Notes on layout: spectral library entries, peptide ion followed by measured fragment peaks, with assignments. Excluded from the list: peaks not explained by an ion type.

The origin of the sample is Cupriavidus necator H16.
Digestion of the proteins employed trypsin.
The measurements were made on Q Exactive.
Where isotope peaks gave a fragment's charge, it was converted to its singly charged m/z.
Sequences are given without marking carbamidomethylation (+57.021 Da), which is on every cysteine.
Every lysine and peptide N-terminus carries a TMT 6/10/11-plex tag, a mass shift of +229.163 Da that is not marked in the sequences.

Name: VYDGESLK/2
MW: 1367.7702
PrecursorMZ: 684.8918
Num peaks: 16
136.077 3 Y immonium
230.171 46 intact tag
301.245 15 a1
329.240 16 b1
376.277 16 y1
489.361 4 y2
492.303 4 b2
576.393 8 y3
664.349 1 b4
762.457 17 y5
765.400 2 a5
793.393 6 b5
877.484 5 y6
993.510 3 b7
1040.548 11 y7
1368.780 100 precursor
Conf.: near certain, 99%

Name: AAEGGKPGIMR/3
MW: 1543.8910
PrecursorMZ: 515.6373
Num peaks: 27
104.054 2 M immonium
112.088 3 R-17 immonium
158.093 3 y1-17
175.120 16 y1
230.172 15 intact tag
268.167 2 int(PGI)
273.214 3 a1
289.134 2 y2-17
301.209 4 b1
306.161 1 y2
372.246 2 b2
501.289 2 b3
556.293 2 y5-17
573.320 5 y5
944.596 5 a6
954.582 1 b6-18
972.593 13 b6
1044.623 7 y8
1098.672 1 a8
1126.667 13 b8
1173.667 2 y9
1211.754 8 a9
1239.751 8 b9
1244.704 6 y10
1342.791 2 a10
1370.788 4 b10
1544.906 100 precursor
Conf.: near certain, 99%